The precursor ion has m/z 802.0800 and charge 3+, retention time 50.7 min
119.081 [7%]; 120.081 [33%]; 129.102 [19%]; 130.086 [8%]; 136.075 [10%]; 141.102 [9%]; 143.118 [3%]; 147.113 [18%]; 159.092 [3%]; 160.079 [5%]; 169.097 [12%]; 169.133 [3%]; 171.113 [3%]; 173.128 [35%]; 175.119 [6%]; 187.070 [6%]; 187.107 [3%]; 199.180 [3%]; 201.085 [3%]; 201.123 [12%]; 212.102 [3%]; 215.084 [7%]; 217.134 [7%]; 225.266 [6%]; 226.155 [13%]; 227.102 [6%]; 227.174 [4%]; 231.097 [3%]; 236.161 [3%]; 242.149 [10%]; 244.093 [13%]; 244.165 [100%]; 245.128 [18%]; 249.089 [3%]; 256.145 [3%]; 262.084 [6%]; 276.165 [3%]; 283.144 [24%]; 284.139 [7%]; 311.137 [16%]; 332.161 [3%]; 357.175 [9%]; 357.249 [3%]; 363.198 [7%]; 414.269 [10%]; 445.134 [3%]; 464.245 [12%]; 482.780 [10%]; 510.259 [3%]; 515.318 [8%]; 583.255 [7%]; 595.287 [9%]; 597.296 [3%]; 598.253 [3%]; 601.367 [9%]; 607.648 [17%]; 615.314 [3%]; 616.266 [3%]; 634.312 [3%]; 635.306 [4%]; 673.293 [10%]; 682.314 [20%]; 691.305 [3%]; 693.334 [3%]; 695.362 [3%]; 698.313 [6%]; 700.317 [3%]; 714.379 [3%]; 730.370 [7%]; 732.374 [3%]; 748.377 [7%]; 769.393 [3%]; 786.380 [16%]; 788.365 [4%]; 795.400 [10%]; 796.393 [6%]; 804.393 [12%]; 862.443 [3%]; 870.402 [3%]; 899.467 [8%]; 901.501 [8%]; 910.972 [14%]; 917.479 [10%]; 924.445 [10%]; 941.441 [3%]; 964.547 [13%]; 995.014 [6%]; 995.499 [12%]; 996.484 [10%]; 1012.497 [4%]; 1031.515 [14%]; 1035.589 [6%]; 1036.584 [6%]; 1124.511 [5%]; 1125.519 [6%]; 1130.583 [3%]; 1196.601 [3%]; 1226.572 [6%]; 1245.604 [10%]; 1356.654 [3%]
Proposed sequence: TC[Carbamidomethyl]TGTLGIILQDVNDNSPFIPK via the M+1 peak
Estimated probability: 90%
Alternative assignments: n/a
Modifications: carbamidomethylation on C2; Backbone bonds with an ion: 11 of 21; Organism: Homo sapiens; Measured neutral mass: 2403.218 Da (M+1 peak); Order taken from the database: T1-C2, T3-G7, L10-Q11, N14-S17, P18-F19
Labelled peaks:
| m/z | ion |
|---|---|
| 120.081 | imm. F |
| 129.102 | y1-18 |
| 130.086 | y1-17 |
| 147.113 | y1 |
| 226.155 | y2-18 |
| 244.165 | y2 |
| 262.084 | b2 |
| 332.161 | SPF internal |
| 357.175 | LQD internal |
| 357.249 | y3 |
| 601.367 | y5 |
| 616.266 | b6-18 |
| 673.293 | b7-18 |
| 691.305 | b7 |
| 786.380 | b8-18 |
| 804.393 | b8 |
| 899.467 | b9-18 |
| 917.479 | b9 |
| 1031.515 | y9 |
| 1130.583 | y10 |
| 1245.604 | y11 |
| 1356.654 | y12-17 |

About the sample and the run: Origin (species): Homo sapiens. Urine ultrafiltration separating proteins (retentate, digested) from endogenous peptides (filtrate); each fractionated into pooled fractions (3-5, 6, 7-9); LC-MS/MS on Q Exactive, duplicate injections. Sample conditions: material: urine; clinical group: healthy; extract: protein fraction (ultrafiltration retentate, digested); fraction: fraction 3-5; method: LC-MS/MS, Q Exactive. Note that fragmentation was by HCD.